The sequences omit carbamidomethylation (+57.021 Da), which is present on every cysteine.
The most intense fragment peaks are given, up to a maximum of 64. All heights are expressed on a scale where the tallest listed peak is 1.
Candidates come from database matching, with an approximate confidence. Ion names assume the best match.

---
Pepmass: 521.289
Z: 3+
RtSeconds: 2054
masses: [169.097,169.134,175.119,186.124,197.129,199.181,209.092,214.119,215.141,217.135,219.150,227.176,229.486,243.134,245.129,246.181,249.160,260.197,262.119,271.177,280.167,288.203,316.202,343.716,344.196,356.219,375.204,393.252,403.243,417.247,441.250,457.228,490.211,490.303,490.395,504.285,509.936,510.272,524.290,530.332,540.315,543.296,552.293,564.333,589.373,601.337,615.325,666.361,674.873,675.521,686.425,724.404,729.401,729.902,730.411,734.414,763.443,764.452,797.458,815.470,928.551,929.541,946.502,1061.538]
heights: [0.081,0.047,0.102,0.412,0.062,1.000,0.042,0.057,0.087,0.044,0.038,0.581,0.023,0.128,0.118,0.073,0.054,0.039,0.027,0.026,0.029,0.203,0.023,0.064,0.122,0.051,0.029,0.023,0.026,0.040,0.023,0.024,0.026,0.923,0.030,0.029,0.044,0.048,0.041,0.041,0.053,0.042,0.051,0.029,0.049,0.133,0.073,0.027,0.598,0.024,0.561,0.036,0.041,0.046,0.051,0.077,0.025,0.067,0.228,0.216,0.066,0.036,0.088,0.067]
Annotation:
y11++: 674.873
a2: 186.124
y2: 288.203
y10++: 601.337
y1: 175.119
y8: 946.502
y6: 734.414
b2: 214.119
y9-NH3++: 543.296
y4: 530.332
y3: 417.247
y12++: 724.404
y11-NH3++: 666.361
int. FVR: 403.243
y2-NH3: 271.177
Candidate sequences:
* NVFVRPDGFLEIR (0.99)
Calculated monoisotopic mass: 1560.8413 Da | Matched intensity: 25% | Backbone bonds with an ion: 9 of 12 | Residues whose order the peaks leave open: V4-R5, P6-D7, G8-F9
Probably mixed in: LLEPVPFVK (2+), giving b2 227.176, y2 246.181, b3 356.219, y3 393.252, y4 490.303, y5 589.373, y6 686.425, y7 815.470, y8 928.551

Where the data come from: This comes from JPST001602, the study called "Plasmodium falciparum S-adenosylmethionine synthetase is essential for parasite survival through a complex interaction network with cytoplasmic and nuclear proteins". Recorded for this sample: organism: Plasmodium falciparum; strain: NF54; extract: streptavidin pull-down of biotinylated proteins; method: nanoLC-MS/MS Orbitrap Exploris 480 DDA positive mode. Proteolysis was carried out with trypsin. Fragmentation by HCD.